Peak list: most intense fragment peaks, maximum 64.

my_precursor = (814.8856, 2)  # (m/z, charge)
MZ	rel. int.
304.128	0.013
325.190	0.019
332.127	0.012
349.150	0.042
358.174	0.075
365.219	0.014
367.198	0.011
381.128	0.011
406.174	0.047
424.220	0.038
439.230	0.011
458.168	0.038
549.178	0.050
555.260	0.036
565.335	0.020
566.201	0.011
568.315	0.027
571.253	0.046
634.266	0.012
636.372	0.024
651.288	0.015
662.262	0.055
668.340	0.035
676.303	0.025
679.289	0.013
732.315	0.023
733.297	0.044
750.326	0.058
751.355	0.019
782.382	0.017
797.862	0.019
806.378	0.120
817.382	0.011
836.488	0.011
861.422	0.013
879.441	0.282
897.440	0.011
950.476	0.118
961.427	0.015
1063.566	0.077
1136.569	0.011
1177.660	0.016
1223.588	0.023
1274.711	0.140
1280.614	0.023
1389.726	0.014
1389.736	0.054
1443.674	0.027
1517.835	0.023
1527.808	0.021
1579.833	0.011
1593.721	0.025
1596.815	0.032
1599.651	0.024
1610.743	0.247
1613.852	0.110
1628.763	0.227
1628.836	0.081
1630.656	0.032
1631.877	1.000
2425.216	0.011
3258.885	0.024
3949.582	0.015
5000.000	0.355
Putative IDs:
1. QGYGC(cam)LAPNLMGYGK, probability 99%
Modifications: carbamidomethylation on C5
Chemical formula: C71H109N19O21S2
Monoisotopic mass: 1627.7487 Da
Precursor error: +4.9 ppm
Intensity explained: 35%
Measured neutral mass: 1627.757 Da
Labelled peaks:
y3	367.198
y4	424.220
y5	555.260
y6	668.340
y7	782.382
y8	879.441
y9	950.476
y10	1063.566
y11	1223.588
y12	1280.614
y13	1443.674
b3	349.150
b4	406.174
b5	566.201
b6	679.289
b7	750.326
b9	961.427
b3-NH3	332.127
b5-NH3	549.178
b6-NH3	662.262
b7-H2O	732.315
b7-NH3	733.297
parent-NH3++	806.378
parent	1628.763
int(PNL)	325.190

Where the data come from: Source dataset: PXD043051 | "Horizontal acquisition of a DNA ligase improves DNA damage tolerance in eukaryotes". Species of origin: Adineta vaga. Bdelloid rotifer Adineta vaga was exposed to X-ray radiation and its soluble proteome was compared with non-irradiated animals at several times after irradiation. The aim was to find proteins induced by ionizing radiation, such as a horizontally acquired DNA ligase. Sample conditions: material: whole animal soluble protein extract. The sample was digested using trypsin. Note that the instrument was timsTOF Pro.